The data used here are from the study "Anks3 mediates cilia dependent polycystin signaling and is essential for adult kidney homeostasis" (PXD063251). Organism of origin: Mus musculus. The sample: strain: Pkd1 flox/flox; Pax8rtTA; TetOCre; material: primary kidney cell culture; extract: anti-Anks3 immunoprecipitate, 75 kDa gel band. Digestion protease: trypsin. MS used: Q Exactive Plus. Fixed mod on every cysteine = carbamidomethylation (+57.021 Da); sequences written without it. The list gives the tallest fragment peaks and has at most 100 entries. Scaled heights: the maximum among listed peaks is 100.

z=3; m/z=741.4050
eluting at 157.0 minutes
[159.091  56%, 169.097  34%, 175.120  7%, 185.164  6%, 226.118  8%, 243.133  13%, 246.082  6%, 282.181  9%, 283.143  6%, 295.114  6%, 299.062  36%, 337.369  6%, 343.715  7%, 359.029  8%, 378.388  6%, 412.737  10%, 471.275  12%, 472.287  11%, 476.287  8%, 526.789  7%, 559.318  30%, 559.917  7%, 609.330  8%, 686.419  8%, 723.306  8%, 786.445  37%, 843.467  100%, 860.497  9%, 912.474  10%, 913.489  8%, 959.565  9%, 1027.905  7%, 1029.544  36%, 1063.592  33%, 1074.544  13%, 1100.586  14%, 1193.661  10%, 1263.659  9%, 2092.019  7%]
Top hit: PAIPPPLSSVYAWGGGLSSPLR
Assignment confidence: 99%
Modified residues: none | Monoisotopic mass: 2221.1895 Da | Precursor mass error: +1.6 ppm | Bonds covered: 13 of 21 | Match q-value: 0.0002 | Protein match: Serine/threonine-protein kinase Nek8 (Nek8, Q91ZR4) | Residues: 311-332 | Measured neutral mass: 2221.193 Da | Stretches of unproven order: P1-A2, P6-L7, G15-L17, S19-L21
Peak assignments:
- W immonium, 159.091
- b2, 169.097
- y1, 175.120
- b3, 282.181
- y4, 472.287
- b5, 476.287
- y5, 559.318
- b7, 686.419
- y8, 786.445
- y9, 843.467
- b9, 860.497
- y18-H2O++, 913.489
- b10, 959.565
- y10, 1029.544
- y11, 1100.586
- b12, 1193.661
- y12, 1263.659